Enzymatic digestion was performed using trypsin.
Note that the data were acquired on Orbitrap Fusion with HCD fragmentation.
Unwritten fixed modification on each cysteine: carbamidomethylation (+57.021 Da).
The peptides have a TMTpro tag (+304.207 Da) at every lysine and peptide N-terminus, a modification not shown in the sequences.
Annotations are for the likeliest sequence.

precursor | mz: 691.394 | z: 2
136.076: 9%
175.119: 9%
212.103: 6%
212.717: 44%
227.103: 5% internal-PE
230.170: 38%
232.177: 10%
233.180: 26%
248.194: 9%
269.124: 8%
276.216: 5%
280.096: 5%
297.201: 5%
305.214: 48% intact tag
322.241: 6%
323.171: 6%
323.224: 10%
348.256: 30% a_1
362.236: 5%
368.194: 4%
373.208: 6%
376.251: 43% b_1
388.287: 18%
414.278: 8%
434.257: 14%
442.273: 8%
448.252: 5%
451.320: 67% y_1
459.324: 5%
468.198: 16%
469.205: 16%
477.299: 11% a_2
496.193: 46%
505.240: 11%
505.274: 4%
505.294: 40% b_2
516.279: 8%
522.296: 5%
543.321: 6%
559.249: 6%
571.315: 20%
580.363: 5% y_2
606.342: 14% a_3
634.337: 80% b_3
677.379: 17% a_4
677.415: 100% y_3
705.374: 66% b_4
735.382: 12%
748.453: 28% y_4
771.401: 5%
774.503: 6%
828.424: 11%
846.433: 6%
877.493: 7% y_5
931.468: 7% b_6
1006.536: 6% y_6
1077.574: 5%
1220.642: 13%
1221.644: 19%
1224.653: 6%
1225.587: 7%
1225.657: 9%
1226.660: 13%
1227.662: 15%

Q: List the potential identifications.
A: AEEAPEK
Assignment confidence: 0.99

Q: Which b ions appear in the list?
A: b1, b2, b3, b4 and b6.